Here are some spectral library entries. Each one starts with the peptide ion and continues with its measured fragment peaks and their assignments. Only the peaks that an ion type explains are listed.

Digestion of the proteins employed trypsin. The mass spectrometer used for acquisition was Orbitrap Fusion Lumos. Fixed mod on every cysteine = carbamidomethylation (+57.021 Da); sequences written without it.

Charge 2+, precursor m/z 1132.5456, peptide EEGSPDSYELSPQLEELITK
129.102 ... 8% [y1-H2O]
147.112 ... 9% [y1]
231.097 ... 8% [a2]
241.081 ... 24% [b2-H2O]
248.160 ... 29% [y2]
259.092 ... 12% [b2]
282.107 ... 21% [int. SPD-H2O]
298.102 ... 8% [b3-H2O]
300.118 ... 45% [int. SPD]
313.150 ... 6% [int. SPQ]
316.113 ... 8% [b3]
339.203 ... 16% [int. PQL]
357.140 ... 7% [int. GSPD]
361.243 ... 14% [y3]
372.178 ... 13% [int. LEE]
380.144 ... 10% [int. SYE]
385.133 ... 17% [b4-H2O]
463.182 ... 10% [int. PDSY]
468.242 ... 22% [int. PQLE]
474.329 ... 21% [y4]
485.260 ... 5% [int. LEEL]
592.223 ... 35% [int. PDSYE]
597.290 ... 30% [int. PQLEE]
603.367 ... 21% [y5]
705.311 ... 9% [int. PDSYEL]
710.371 ... 37% [int. PQLEEL]
732.411 ... 21% [y6]
845.498 ... 10% [y7]
847.318 ... 7% [b8-H2O]
1070.606 ... 100% [y9]
1157.629 ... 39% [y10]
1270.718 ... 41% [y11]
1399.762 ... 12% [y12]
1562.814 ... 10% [y13]
Estimated confidence: high, 99%

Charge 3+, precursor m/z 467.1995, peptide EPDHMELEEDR
102.055 ... 30% [a1]
104.053 ... 8% [immonium M]
110.070 ... 7% [immonium H]
112.086 ... 2% [immonium R-NH3]
158.091 ... 6% [y1-NH3]
175.119 ... 40% [y1]
201.092 ... 3% [y3-H2O 2+]
209.091 ... 4% [b2-H2O]
213.086 ... 4% [int. PD]
215.139 ... 4% [int. EL-CO]
225.097 ... 6% [int. DH-CO]
243.133 ... 2% [int. EL]
253.094 ... 5% [int. DH]
273.119 ... 4% [y2-NH3]
290.145 ... 33% [y2]
401.175 ... 15% [y3-H2O]
419.188 ... 55% [y3]
461.177 ... 78% [b4-H2O]
529.733 ... 3% [y8 2+]
530.220 ... 41% [y4-H2O]
548.231 ... 70% [y4]
592.217 ... 53% [b5-H2O]
661.315 ... 21% [y5]
721.260 ... 100% [b6-H2O]
772.346 ... 4% [y6-H2O]
790.353 ... 4% [y6]
834.339 ... 12% [b7-H2O]
Estimated confidence: high, 99%

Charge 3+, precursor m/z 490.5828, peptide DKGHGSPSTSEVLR
110.071 ... 13% [immonium H]
112.087 ... 10% [immonium R-NH3]
158.092 ... 14% [y1-NH3]
175.119 ... 88% [y1]
226.119 ... 10% [b2-H2O]
244.131 ... 9% [b2]
282.631 ... 9% [b6-H2O 2+]
288.203 ... 25% [y2]
291.636 ... 10% [b6 2+]
331.155 ... 14% [b7-H2O 2+]
340.160 ... 9% [b7 2+]
383.683 ... 13% [b8 2+]
387.270 ... 48% [y3]
438.207 ... 11% [b4]
444.742 ... 10% [y8 2+]
468.710 ... 11% [b10-H2O 2+]
495.236 ... 13% [b5]
516.313 ... 48% [y4]
564.250 ... 18% [b6-H2O]
582.263 ... 38% [b6]
603.345 ... 100% [y5]
704.389 ... 64% [y6]
791.424 ... 62% [y7]
888.472 ... 11% [y8]
Estimated confidence: high, 99%

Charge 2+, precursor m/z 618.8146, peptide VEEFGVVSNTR
102.055 ... 18% [immonium E]
201.123 ... 47% [a2]
229.118 ... 64% [b2]
358.160 ... 30% [b3]
477.241 ... 35% [y4]
562.251 ... 10% [b5]
576.309 ... 76% [y5]
675.380 ... 16% [y6]
732.399 ... 100% [y7]
879.467 ... 79% [y8]
1008.508 ... 80% [y9]
1137.552 ... 10% [y10]
Estimated confidence: high, 99%